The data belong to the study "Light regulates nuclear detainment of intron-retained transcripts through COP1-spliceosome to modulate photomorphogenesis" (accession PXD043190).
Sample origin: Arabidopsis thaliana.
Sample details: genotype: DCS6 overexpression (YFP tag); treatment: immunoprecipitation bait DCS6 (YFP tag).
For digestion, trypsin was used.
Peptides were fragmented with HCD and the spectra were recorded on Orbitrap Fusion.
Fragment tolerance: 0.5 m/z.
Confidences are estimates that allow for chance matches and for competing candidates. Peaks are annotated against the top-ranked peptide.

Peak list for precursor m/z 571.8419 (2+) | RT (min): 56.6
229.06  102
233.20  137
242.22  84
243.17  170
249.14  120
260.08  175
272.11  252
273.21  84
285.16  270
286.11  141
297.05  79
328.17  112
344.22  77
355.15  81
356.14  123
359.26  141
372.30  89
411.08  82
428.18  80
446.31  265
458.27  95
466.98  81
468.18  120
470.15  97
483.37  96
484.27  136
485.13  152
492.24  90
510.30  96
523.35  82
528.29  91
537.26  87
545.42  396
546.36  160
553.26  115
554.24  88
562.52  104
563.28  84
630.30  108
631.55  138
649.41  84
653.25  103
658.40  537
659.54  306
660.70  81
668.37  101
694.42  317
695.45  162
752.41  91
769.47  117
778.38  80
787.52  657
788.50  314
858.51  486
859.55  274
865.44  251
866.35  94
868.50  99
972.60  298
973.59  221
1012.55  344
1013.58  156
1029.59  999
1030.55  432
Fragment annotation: 1029.59 [y10], 787.52 [y7], 658.40 [y6], 858.51 [y8], 1030.55 [y10+i], 545.42 [y5], 1012.55 [y10-NH3], 788.50 [y7+i], 659.54 [y6+i], 972.60 [y9], 859.55 [y8+i], 285.16 [b3], 446.31 [y4], 865.44 [b9-H2O], 973.59 [y9+i], 260.08 [y2], 243.17 [y2-NH3], 546.36 [y5+i], 1013.58 [y10-NH3+i], 359.26 [y3], 356.14 [b4], 468.18 [b5-NH3], 769.47 [y7-H2O], 328.17 [a4], 866.35 [b9-H2O+i], 528.29 [y5-NH3], 242.22 [y2-H2O]
Ranked matches:
#1 IGNAELVSVLK - 99%
Modified residues: none
Molecular formula: C51H91N13O16
Calculated mass: 1141.6707 Da
Precursor mass error: -1.2 ppm
Explained intensity: 65%
Neutral mass: 1141.669 Da
Residues the ladder does not order: L10-K11